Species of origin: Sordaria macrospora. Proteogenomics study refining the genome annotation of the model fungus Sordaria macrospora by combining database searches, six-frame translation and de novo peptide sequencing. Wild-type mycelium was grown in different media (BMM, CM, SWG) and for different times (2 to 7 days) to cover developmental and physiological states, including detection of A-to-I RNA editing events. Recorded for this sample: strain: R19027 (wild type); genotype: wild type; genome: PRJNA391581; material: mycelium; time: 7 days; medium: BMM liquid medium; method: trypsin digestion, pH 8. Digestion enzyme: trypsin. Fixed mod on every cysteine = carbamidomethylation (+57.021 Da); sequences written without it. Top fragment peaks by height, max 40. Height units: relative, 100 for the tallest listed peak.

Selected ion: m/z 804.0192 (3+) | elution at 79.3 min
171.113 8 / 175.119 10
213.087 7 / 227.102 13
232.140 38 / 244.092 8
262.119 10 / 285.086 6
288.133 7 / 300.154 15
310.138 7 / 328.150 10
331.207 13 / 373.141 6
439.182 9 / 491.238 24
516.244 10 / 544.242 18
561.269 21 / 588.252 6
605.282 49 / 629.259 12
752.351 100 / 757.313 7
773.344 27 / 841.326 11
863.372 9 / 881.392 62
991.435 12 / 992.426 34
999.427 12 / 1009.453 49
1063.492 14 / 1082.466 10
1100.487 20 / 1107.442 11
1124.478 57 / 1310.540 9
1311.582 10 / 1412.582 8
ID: LGEFNPDPETWDQEFNCVGR (99%)
Formula: C105H148N28O36S | Monoisotopic mass: 2409.0332 Da | Precursor error: +1.1 ppm | Matched intensity: 89% | Backbone bonds with an ion: 14 of 19 | Cleavage: one end was not made by the enzyme
Explained peaks: 171.11 [b2], 175.12 [y1], 213.09 [internal PD], 227.10 [internal PE], 232.14 [y2], 244.09 [internal DQ], 262.12 [internal FN], 288.13 [internal TW], 300.15 [b3], 310.14 [internal PDP], 328.15 [internal PET], 331.21 [y3], 439.18 [internal PDPE], 491.24 [y4], 544.24 [b5-NH3], 561.27 [b5], 588.25 [y5-NH3], 605.28 [y5], 629.26 [internal PETWD], 752.35 [y6], 757.31 [internal PETWDQ], 773.34 [b7], 863.37 [y7-H2O], 881.39 [y7], 991.44 [y8-H2O], 992.43 [y8-NH3], 1009.45 [y8], 1082.47 [b10-H2O], 1100.49 [b10], 1107.44 [y9-NH3], 1124.48 [y9]